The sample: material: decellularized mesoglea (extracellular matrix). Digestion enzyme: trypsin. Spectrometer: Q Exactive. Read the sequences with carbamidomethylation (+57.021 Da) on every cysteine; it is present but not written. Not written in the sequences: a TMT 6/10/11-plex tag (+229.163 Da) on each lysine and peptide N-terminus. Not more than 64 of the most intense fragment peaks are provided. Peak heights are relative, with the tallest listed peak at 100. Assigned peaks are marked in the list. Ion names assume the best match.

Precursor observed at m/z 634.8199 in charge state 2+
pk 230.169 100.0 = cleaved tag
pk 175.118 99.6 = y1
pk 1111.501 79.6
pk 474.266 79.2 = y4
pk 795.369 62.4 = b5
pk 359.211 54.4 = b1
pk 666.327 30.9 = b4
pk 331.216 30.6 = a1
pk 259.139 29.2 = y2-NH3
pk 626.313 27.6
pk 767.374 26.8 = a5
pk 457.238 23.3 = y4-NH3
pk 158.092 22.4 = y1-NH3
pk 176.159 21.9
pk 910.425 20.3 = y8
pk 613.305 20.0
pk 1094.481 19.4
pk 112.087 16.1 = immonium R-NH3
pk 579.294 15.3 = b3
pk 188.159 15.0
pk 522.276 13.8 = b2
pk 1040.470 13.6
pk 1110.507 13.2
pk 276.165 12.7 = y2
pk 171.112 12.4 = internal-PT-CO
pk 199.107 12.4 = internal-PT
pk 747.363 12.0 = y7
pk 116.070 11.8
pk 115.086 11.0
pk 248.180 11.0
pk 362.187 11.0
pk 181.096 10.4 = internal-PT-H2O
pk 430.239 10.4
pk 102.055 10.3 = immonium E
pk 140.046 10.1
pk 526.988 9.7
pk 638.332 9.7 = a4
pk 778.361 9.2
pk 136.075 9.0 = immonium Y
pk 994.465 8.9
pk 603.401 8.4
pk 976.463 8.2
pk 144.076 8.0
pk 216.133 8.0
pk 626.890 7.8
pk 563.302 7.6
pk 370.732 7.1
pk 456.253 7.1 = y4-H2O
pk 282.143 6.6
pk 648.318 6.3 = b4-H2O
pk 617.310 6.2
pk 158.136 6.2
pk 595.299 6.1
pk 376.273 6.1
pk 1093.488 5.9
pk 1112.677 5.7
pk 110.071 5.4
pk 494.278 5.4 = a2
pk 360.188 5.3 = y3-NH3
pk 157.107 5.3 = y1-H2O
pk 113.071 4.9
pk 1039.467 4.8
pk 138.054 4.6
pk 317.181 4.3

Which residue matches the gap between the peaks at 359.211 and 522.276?
Gap of 163.065 observed, consistent with residue mass 163.063 for tyrosine (Y).

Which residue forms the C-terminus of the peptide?
Residue: arginine (R).

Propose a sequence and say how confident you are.
EYGSEPTTR
Assignment confidence: secure, 99%

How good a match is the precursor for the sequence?
Theoretical m/z = 634.8196, thus error = +0.4 ppm.

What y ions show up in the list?
y1, y2, y4, y7 and y8.